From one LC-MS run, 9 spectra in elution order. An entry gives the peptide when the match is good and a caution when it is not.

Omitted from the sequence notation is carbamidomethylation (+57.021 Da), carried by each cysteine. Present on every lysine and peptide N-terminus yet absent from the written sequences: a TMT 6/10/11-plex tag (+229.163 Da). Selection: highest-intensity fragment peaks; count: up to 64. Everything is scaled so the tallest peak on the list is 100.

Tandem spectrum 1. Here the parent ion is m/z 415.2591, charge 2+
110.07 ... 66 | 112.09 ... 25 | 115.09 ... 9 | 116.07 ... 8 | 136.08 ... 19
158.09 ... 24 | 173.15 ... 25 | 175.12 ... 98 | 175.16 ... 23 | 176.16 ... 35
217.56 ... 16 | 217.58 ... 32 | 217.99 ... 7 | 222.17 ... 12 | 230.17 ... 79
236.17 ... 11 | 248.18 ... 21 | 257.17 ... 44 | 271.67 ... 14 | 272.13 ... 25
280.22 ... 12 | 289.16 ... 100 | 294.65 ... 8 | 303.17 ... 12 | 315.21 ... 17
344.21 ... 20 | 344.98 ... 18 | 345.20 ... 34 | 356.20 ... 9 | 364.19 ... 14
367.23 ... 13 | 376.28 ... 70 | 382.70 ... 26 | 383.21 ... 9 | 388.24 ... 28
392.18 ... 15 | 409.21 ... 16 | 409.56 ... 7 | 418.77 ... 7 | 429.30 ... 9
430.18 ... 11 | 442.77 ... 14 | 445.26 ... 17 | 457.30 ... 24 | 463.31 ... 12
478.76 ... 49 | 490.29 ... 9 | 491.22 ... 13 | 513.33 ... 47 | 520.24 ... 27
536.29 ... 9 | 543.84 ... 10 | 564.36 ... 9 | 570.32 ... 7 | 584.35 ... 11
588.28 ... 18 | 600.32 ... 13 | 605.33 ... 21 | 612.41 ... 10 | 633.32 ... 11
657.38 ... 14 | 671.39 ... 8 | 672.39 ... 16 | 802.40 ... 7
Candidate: no peptide assigned

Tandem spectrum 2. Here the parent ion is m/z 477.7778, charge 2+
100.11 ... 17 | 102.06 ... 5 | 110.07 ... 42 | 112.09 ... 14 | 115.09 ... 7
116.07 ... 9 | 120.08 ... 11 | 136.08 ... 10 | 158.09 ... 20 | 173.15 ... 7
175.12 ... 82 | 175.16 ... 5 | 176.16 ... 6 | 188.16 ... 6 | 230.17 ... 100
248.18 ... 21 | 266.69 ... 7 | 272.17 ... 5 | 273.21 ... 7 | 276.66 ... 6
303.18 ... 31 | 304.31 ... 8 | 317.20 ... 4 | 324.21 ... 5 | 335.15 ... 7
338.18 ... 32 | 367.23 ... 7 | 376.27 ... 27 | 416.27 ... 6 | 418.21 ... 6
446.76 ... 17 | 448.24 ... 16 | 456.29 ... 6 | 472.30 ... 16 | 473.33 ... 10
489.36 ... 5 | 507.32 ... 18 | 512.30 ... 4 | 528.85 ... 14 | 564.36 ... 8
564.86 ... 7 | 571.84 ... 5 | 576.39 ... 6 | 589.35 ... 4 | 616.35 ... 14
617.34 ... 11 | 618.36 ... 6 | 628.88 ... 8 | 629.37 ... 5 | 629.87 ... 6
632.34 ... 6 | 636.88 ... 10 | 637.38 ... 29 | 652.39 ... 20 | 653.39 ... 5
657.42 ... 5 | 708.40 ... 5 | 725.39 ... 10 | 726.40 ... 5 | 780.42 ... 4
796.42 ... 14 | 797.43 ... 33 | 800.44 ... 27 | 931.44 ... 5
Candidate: unidentified

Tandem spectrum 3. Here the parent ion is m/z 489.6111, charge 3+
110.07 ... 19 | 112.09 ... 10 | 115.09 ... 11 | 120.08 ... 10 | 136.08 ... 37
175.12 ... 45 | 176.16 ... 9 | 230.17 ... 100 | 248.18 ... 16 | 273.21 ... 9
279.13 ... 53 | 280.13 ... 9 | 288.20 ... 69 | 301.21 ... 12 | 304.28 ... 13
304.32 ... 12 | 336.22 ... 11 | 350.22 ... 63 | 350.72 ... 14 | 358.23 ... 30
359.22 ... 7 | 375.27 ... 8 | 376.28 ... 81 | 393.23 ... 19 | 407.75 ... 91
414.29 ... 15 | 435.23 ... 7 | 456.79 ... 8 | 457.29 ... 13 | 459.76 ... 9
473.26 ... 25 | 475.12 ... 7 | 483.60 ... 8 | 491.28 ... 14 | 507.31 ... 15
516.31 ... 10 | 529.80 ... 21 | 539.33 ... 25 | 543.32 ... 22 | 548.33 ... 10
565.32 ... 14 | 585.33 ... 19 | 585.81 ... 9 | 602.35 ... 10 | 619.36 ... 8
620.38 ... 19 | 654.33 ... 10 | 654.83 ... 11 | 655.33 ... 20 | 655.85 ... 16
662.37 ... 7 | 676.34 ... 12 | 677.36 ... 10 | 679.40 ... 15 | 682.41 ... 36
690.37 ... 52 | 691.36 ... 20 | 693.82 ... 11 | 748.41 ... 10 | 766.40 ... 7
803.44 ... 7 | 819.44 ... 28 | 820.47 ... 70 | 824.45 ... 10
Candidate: unknown

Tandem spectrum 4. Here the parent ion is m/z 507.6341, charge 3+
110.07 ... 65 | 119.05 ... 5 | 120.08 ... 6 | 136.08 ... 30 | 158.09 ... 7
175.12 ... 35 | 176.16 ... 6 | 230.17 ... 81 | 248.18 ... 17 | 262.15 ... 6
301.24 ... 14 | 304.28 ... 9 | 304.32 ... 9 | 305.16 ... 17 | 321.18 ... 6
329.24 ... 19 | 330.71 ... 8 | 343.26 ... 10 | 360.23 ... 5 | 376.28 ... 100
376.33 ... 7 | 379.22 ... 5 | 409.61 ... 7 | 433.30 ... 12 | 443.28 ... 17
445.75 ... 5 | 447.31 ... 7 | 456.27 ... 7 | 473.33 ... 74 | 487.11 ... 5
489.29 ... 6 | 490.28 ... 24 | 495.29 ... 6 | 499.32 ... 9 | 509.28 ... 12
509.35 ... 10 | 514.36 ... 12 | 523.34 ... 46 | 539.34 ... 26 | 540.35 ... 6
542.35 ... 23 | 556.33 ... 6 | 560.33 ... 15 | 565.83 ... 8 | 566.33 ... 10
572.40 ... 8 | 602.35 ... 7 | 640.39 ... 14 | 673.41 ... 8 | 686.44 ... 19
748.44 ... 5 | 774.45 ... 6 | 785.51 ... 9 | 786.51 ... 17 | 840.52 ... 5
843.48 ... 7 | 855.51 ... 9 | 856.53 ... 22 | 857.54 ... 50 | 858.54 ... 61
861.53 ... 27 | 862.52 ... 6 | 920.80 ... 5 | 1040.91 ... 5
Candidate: QTTITSHFK
Confidence: fair, 80%
Peak identities: imm(H) (110.07) | imm(F) (120.08) | tag ion (230.17) | y3 2+ (330.71) | y1 (376.28) | y2 (523.34) | b3 (560.33) | b4 (673.41) | b5 (774.45) | b6-H2O (843.48)

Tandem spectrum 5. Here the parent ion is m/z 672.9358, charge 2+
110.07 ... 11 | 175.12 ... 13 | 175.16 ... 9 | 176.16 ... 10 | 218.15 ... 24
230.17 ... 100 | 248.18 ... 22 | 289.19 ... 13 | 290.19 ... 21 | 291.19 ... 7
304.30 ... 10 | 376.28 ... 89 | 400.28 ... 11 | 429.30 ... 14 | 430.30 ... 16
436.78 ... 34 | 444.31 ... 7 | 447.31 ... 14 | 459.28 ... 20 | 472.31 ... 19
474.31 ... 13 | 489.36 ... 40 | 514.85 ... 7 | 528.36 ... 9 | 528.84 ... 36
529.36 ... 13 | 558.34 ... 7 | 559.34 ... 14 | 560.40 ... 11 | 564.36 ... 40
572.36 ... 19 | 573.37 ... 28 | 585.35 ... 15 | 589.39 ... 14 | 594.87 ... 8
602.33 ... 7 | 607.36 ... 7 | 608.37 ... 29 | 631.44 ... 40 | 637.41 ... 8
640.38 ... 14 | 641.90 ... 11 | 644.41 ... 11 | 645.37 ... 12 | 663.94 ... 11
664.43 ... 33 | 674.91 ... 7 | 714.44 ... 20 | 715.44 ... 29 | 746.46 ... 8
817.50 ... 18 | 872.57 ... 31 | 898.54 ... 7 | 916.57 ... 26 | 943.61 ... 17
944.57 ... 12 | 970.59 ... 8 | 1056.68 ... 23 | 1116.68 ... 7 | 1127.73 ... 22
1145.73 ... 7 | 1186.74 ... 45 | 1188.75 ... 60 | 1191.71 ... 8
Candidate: TAALQAALK
Confidence: fair, 65%
Peak identities: tag ion (230.17) | y1 (376.28) | y6 2+ (436.78) | y7 2+ (472.31) | y2 (489.36) | y3 (560.40) | y4 (631.44) | prec-H2O 2+ (663.94) | prec-NH3 2+ (664.43) | b5 (714.44) | y6 (872.57) | y7 (943.61)

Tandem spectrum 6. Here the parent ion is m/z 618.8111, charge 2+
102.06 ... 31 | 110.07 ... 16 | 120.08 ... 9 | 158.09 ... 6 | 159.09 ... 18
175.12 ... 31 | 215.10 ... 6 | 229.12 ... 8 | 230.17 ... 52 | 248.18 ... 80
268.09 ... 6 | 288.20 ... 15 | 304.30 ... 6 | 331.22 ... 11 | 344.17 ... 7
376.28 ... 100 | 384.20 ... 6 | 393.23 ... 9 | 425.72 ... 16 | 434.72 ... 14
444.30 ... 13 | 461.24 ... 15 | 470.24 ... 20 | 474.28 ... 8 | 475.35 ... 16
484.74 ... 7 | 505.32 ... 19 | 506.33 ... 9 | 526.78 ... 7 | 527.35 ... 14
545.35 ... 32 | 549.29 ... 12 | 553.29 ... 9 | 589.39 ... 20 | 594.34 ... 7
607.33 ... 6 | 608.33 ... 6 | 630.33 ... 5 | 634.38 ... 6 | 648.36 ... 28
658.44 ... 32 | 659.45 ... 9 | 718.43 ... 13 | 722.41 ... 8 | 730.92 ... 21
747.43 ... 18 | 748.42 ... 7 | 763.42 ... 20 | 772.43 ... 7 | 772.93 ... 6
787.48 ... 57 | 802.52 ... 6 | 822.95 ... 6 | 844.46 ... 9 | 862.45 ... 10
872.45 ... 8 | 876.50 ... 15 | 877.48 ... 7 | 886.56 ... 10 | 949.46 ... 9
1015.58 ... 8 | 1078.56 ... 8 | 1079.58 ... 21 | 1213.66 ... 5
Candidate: unassigned

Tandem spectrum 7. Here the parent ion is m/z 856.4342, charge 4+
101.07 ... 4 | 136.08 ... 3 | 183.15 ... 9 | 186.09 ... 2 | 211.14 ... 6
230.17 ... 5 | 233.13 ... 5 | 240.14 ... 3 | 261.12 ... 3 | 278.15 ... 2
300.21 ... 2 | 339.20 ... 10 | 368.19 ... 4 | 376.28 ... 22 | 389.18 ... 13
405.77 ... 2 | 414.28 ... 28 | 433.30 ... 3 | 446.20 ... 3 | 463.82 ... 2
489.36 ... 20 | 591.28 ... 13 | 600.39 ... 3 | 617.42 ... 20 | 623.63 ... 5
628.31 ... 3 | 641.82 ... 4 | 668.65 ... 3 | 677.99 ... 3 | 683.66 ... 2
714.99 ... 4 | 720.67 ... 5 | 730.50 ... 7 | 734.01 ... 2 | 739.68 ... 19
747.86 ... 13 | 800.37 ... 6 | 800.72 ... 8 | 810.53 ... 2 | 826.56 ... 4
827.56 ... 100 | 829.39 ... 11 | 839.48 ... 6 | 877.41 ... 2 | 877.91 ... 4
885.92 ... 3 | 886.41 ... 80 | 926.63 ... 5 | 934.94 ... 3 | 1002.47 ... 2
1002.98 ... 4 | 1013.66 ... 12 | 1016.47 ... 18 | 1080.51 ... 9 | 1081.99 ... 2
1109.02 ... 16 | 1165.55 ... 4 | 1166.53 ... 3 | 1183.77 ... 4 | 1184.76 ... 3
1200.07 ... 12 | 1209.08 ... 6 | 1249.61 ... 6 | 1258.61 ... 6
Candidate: unknown

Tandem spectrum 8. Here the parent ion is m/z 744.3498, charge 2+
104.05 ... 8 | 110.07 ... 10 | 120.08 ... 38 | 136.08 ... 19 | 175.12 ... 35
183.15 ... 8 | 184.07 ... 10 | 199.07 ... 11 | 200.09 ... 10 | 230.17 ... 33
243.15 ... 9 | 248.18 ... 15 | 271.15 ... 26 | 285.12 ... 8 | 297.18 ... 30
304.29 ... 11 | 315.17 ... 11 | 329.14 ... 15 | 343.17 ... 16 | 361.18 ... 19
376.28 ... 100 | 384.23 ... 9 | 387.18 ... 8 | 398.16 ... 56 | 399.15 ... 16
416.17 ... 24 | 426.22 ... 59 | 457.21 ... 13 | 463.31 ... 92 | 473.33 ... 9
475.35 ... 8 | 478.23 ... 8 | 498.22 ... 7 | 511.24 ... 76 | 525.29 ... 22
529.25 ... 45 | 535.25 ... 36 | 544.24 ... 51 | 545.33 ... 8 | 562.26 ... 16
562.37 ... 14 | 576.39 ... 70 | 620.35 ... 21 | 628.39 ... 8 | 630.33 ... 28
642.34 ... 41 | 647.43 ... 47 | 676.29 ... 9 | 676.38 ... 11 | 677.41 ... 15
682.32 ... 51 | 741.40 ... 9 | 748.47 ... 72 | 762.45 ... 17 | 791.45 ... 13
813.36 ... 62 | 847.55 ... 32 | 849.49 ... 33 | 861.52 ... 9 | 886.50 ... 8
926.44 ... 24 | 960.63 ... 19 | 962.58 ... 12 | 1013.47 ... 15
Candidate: unidentified

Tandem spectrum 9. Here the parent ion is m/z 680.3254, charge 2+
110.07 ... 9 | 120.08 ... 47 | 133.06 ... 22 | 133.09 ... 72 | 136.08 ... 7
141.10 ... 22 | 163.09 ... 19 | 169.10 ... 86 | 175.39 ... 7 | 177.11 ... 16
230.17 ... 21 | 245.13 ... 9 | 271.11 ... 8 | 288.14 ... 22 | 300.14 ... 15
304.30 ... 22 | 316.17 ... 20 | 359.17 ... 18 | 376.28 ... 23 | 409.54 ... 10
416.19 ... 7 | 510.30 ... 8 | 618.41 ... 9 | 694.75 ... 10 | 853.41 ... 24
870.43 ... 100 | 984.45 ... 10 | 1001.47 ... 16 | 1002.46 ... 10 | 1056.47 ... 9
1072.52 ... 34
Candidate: no confident match

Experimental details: Organism(s): Rattus norvegicus. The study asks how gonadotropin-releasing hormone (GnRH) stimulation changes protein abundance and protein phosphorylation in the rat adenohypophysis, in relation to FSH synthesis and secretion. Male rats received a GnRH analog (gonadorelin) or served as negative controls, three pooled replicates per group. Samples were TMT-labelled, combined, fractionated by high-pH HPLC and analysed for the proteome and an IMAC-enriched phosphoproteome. Conditions of this sample: material: adenohypophysis; multiplexed conditions: negative control and GnRH (gonadorelin) treated. Digestion enzyme: trypsin. The measurements used Q Exactive HF as the mass spectrometer and HCD for fragmentation.